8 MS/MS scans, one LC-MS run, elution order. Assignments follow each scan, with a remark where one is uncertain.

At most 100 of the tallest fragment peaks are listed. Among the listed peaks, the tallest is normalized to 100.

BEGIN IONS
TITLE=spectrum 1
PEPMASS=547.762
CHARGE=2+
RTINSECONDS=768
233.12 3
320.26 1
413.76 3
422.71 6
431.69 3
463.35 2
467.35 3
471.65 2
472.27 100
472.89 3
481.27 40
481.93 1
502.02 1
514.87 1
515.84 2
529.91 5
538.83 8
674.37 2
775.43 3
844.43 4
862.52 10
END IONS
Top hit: [+229.1629]-SGGDQTSVD 85%
Matched intensity: 15% | Cleavages seen: 3 of 8 | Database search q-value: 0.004 | Peptide ends: one end was not made by the enzyme
Fragment matches: 233.12 is y2 | 320.26 is y3 | 538.83 is precursor-18^2 | 674.37 is b5 | 775.43 is b6 | 844.43 is b7-18 | 862.52 is b7

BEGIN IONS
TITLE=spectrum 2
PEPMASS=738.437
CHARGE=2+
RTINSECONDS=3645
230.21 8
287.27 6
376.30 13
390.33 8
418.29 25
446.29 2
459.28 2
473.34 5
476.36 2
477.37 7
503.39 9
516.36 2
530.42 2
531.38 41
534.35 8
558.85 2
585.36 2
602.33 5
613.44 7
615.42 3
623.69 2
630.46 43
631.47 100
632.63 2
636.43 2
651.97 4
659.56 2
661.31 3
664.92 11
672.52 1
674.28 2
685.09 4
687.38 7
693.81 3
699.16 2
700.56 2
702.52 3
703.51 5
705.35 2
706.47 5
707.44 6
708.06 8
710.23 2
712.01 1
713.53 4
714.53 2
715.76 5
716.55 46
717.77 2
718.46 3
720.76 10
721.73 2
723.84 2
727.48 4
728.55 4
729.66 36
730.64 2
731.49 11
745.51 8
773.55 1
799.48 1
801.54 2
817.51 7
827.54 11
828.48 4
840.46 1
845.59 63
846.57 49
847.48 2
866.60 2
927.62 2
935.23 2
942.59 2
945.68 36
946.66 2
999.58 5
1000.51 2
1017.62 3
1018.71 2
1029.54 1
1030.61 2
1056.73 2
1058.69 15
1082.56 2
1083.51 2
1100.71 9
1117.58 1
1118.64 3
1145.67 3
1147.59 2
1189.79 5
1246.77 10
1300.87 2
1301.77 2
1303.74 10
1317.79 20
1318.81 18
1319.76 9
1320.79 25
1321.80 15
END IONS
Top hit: [+229.1629]-GMIVTNPGTK[+229.1629] 99%
Matched intensity: 62% | Cleavages seen: 9 of 9 | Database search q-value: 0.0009
Fragment matches: 287.27 is b1 | 376.30 is y1 | 390.33 is a2 | 418.29 is b2 | 473.34 is y7^2 | 477.37 is y2 | 503.39 is a3 | 531.38 is b3 | 534.35 is y3 | 630.46 is b4 | 631.47 is y4 | 632.63 is y4 iso1 | 703.51 is a5 | 713.53 is b5-18 | 714.53 is b5-18 iso1 | 727.48 is y5-18 | 729.66 is precursor-18^2 | 731.49 is b5 | 745.51 is y5 | 817.51 is a6 | 827.54 is b6-18 | 845.59 is b6 | 846.57 is y6 | 847.48 is y6 iso1 | 942.59 is b7 | 945.68 is y7 | 946.66 is y7 iso1 | 999.58 is b8 | 1000.51 is b8 iso1 | 1058.69 is y8 | 1100.71 is b9 | 1189.79 is y9

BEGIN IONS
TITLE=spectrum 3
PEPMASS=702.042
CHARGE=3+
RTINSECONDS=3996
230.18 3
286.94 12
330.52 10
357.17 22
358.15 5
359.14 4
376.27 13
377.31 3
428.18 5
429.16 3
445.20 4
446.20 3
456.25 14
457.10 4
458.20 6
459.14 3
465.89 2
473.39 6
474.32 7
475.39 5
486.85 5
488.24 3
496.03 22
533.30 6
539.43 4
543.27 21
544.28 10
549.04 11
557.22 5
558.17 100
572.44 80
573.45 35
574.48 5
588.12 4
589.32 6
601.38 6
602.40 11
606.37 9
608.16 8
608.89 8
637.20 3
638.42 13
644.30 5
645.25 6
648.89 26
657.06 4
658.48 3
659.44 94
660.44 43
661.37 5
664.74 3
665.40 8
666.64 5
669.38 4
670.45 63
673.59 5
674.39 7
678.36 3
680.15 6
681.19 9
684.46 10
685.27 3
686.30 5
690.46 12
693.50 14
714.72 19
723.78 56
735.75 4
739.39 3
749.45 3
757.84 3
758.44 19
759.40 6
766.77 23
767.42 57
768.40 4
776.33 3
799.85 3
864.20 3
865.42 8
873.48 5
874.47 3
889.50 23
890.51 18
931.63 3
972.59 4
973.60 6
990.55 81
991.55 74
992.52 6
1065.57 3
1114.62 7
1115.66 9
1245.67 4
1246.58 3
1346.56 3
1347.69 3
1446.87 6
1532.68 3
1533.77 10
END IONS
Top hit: [+229.1629]-EQSSDLTPSGDVSPVK[+229.1629] 98%
Matched intensity: 47% | Cleavages seen: 7 of 15 | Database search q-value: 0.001
Fragment matches: 286.94 is y3^2 | 330.52 is y4^2 | 376.27 is y1 | 377.31 is y1 iso1 | 496.03 is b7^2 | 549.04 is y9-18^2 | 558.17 is y9^2 | 572.44 is y3 | 573.45 is y3 iso1 | 644.30 is b4-17 | 659.44 is y4 | 660.44 is y4 iso1 | 723.78 is b12^2 | 766.77 is b13^2 | 776.33 is b5 | 889.50 is b6 | 972.59 is b7-18 | 990.55 is b7 | 1114.62 is y9 | 1346.56 is b11 | 1347.69 is b11 iso1 | 1532.68 is b13

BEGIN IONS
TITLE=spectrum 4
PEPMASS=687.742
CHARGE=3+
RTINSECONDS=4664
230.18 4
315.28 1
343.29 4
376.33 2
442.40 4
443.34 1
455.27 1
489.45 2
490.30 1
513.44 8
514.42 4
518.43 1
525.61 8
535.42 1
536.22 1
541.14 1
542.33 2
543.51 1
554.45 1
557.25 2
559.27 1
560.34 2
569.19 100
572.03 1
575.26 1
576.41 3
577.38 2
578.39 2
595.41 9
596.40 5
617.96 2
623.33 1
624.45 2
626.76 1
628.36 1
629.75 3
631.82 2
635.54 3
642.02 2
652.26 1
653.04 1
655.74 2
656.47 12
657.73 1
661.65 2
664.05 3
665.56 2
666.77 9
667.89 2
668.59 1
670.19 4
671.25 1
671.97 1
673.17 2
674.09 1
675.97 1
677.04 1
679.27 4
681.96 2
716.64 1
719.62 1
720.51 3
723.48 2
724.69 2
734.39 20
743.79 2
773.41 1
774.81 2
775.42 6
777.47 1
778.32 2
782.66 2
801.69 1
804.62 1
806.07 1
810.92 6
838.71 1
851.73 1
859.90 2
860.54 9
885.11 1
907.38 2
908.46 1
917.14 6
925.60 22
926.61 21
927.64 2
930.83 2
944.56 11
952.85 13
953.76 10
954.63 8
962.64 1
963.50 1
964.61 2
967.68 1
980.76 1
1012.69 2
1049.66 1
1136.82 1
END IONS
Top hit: [+229.1629]-IVAPISDSPK[+229.1629]PPPQ[+0.9840]R 95%
Matched intensity: 43% | Cleavages seen: 7 of 14 | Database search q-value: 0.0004
Fragment matches: 343.29 is b1 | 442.40 is b2 | 443.34 is b2 iso1 | 513.44 is b3 | 525.61 is y7^2 | 569.19 is y8^2 | 578.39 is y5-17 | 595.41 is y5 | 670.19 is y10^2 | 734.39 is b10^2 | 925.60 is b7

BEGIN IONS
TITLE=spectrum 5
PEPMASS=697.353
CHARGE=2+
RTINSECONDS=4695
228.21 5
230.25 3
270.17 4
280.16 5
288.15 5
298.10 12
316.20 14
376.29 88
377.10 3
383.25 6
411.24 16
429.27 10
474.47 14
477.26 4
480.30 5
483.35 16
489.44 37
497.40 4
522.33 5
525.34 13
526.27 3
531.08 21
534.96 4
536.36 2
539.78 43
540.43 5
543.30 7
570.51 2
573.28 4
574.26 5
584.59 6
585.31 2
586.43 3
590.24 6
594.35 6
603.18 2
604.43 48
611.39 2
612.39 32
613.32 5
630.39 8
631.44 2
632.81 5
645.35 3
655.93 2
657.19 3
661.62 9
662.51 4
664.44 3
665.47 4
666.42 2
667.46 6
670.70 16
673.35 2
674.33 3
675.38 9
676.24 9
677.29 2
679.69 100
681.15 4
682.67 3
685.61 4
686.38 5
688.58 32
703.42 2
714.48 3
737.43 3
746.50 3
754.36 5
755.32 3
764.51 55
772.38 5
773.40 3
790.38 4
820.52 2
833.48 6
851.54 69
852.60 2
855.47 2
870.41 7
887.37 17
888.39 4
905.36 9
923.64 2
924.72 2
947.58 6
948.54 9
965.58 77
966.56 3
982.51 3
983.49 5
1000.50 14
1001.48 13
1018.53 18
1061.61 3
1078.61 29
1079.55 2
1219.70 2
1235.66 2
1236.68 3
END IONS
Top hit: EWLNSC[+57.0215]DLK[+229.1629] 99%
Matched intensity: 68% | Cleavages seen: 7 of 8 | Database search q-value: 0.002
Fragment matches: 288.15 is a2 | 298.10 is b2-18 | 316.20 is b2 | 376.29 is y1 | 377.10 is y1 iso1 | 411.24 is b3-18 | 429.27 is b3 | 474.47 is y6-18^2 | 483.35 is y6^2 | 489.44 is y2 | 525.34 is b4-18 | 531.08 is y7-18^2 | 539.78 is y7^2 | 543.30 is b4 | 586.43 is y3-18 | 604.43 is y3 | 612.39 is b5-18 | 630.39 is b5 | 631.44 is b5 iso1 | 688.58 is precursor-18^2 | 746.50 is y4-18 | 764.51 is y4 | 772.38 is b6-18 | 790.38 is b6 | 833.48 is y5-18 | 851.54 is y5 | 852.60 is y5 iso1 | 887.37 is b7-18 | 905.36 is b7 | 947.58 is y6-18 | 948.54 is y6-17 | 965.58 is y6 | 966.56 is y6 iso1 | 1000.50 is b8-18 | 1018.53 is b8 | 1061.61 is y7-17 | 1078.61 is y7 | 1079.55 is y7 iso1

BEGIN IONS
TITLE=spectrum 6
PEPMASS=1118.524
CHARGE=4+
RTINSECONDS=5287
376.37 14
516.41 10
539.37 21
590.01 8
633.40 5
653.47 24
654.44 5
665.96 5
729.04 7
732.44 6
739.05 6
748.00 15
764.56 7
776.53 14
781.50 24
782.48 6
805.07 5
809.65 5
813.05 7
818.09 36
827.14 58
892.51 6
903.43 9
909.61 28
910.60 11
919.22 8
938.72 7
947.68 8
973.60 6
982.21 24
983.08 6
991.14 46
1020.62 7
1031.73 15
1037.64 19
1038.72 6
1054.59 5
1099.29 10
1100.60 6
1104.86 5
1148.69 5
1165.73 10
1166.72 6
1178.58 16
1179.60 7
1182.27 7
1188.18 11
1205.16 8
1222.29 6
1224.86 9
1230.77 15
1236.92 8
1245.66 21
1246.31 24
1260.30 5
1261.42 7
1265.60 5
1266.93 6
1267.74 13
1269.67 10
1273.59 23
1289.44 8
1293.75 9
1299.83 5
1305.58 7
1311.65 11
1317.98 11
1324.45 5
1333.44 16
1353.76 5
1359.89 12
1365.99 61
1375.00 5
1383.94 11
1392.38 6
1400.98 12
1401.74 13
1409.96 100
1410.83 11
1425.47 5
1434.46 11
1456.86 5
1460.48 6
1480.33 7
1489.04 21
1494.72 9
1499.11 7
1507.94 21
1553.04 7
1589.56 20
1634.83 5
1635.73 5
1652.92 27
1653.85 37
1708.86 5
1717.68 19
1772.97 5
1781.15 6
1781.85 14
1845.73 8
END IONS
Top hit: [+229.1629]-HDSYGNQFSTQGTPSGSPFPSQ[+0.9840]QTTM[+15.9949]YQQQQQNYK[+229.1629] 55%; alternatively [+229.1629]-HDSYGNQFSTQGTPSGSPFPSQQ[+0.9840]TTM[+15.9949]YQQQQQNYK[+229.1629] 20%; alternatively [+229.1629]-HDSYGNQFSTQGTPSGSPFPSQQTTM[+15.9949]YQQQQQNYK[+229.1629] selected as M+1 15%
Fragment matches (best match): 376.37 is y1 | 516.41 is b7^2 | 539.37 is y2 | 590.01 is b8^2 | 633.40 is b9^2 | 653.47 is y3 | 654.44 is y3 iso1 | 729.04 is y9^2 | 732.44 is b4 | 748.00 is b11^2 | 764.56 is y4-17 | 776.53 is b12^2 | 781.50 is y4 | 782.48 is y4 iso1 | 818.09 is b13-18^2 | 827.14 is b13^2 | 892.51 is y5-17 | 903.43 is b6 | 909.61 is y5 | 910.60 is y5 iso1 | 919.22 is b15^2 | 947.68 is b16^2 | 982.21 is b17-18^2 | 991.14 is b17^2 | 1020.62 is y6-17 | 1037.64 is y6 | 1038.72 is y6 iso1 | 1148.69 is y7-17 | 1165.73 is y7 | 1166.72 is y7 iso1 | 1178.58 is b8 | 1179.60 is b8 iso1 | 1205.16 is b21^2 | 1246.31 is y18^2 | 1265.60 is b9 | 1269.67 is b22^2 | 1293.75 is y8 | 1409.96 is y22^2 | 1456.86 is y9 | 1480.33 is y24-18^2 | 1494.72 is b11 | 1634.83 is b13-18 | 1652.92 is b13 | 1653.85 is b28^2 | 1708.86 is b29-18^2 | 1717.68 is b29^2 | 1772.97 is b30-18^2 | 1781.85 is b30^2 | 1845.73 is b31^2

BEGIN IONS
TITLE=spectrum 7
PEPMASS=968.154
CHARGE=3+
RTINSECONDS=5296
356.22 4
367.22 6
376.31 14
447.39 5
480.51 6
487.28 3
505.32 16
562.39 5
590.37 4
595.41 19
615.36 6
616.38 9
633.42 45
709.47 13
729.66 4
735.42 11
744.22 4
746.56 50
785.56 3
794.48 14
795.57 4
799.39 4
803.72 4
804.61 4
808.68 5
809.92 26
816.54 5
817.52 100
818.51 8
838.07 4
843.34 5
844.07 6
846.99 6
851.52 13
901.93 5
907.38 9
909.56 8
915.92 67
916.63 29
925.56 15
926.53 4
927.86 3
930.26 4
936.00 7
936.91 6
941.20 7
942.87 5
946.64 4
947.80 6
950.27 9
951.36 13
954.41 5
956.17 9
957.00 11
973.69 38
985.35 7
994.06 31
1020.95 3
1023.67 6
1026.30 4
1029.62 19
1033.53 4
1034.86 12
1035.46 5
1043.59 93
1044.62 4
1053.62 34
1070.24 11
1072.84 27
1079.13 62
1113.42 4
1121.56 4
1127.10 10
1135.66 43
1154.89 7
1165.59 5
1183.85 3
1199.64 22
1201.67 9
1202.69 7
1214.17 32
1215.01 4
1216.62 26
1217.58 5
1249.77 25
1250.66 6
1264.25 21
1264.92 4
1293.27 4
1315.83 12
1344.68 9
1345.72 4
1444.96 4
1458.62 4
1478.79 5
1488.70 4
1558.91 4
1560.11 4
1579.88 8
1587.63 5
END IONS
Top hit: [+229.1629]-HIDC[+47.9847]AHVYQNENEVGVAIQEK[+229.1629] 60%
Fragment matches: 367.22 is b1 | 376.31 is y1 | 480.51 is b2 | 505.32 is y2 | 595.41 is b3 | 616.38 is y3-17 | 633.42 is y3 | 746.56 is y4 | 794.48 is b11^2 | 799.39 is b5-18 | 817.52 is y5 | 818.51 is y5 iso1 | 844.07 is y13^2 | 851.52 is b12^2 | 915.92 is b13^2 | 916.63 is y6 | 925.56 is y14^2 | 954.41 is b6 | 973.69 is y7 | 994.06 is b15^2 | 1043.59 is y16^2 or b16^2 | 1053.62 is b7 | 1070.24 is b17-18^2 or y17-18^2 | 1072.84 is y8 | 1079.13 is y17^2 or b17^2 | 1135.66 is b18^2 | 1183.85 is y9-18 | 1199.64 is b19^2 | 1201.67 is y9 | 1202.69 is y9 iso1 | 1216.62 is b8 | 1217.58 is b8 iso1 | 1264.25 is b20^2 | 1315.83 is y10 | 1344.68 is b9 | 1345.72 is b9 iso1 | 1444.96 is y11 | 1558.91 is y12 | 1560.11 is y12 iso1

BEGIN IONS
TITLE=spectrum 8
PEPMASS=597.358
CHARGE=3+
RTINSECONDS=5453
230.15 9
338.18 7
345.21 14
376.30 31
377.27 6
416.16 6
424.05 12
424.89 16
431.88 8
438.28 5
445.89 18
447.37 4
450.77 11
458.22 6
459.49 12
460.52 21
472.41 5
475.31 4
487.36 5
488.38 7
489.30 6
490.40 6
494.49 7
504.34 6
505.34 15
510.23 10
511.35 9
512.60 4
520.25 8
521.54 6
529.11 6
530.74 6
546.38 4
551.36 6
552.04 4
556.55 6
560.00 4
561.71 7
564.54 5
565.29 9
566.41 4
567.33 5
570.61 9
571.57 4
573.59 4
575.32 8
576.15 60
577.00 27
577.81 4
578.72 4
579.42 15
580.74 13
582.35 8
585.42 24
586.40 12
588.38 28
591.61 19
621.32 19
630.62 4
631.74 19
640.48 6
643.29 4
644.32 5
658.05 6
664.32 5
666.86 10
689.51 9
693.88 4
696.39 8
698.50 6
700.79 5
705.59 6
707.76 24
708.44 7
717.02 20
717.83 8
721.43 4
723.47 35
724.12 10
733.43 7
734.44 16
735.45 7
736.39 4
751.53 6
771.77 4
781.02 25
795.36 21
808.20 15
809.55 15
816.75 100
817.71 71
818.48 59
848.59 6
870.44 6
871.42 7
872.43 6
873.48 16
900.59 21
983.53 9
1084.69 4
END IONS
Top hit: [+229.1629]-DLYIRPNIAQ[+0.9840]K[+229.1629] 99%
Matched intensity: 22% | Cleavages seen: 8 of 10 | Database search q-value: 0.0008
Fragment matches: 345.21 is b1 | 376.30 is y1 | 377.27 is y1 iso1 | 445.89 is b5^2 | 450.77 is y6^2 | 458.22 is b2 | 487.36 is y2-18 | 505.34 is y2 | 551.36 is b7^2 | 585.42 is y8^2 | 591.61 is precursor-18^3 | 621.32 is b3 | 666.86 is y9^2 | 689.51 is y4 | 723.47 is y10^2 | 734.44 is b4 | 735.45 is b4 iso1 | 900.59 is y6

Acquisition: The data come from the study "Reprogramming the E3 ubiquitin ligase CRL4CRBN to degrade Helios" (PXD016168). organism=Homo sapiens. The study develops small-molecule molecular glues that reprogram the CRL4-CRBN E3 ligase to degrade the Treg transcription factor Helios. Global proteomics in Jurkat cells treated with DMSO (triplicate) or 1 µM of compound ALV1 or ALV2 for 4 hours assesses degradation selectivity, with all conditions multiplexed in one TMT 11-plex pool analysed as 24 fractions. Recorded for this sample: run type: fraction series; strain: Jurkat; material: cells; health: T-cell acute lymphoblastic leukemia cell line; time: 4 hours; tmt channels: vehicle (DMSO) x3, ALV1 1 µM, ALV2 1 µM; fraction: 22. The sample was digested using trypsin. Spectra from Orbitrap Fusion Lumos, fragmentation method CID. Fragment tolerance: 0.5 m/z.